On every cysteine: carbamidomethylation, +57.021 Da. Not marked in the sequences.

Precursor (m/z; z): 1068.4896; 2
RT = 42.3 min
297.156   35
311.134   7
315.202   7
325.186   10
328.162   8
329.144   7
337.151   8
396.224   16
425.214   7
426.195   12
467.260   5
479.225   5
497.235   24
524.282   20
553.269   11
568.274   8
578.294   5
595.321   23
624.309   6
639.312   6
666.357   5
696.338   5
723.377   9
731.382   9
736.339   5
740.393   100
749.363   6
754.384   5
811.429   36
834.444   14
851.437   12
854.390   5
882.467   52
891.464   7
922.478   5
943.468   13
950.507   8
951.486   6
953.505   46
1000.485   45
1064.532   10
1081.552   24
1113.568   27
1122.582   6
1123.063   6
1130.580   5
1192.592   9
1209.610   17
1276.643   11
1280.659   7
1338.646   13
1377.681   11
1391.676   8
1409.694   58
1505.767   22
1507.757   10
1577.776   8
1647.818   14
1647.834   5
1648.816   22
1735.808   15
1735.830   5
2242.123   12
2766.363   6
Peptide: VDGEPCTTYIGPDGAGHYVK
Confidence: highly likely
Other possibilities: none
Explained intensity: 14%
Neutral mass: 2134.965 Da
Annotation:
y7	731.382
y9	943.468
y10	1000.485
y11	1113.568
y12	1276.643
y13	1377.681
y16	1735.808

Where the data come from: Peptides were produced with trypsin as the protease.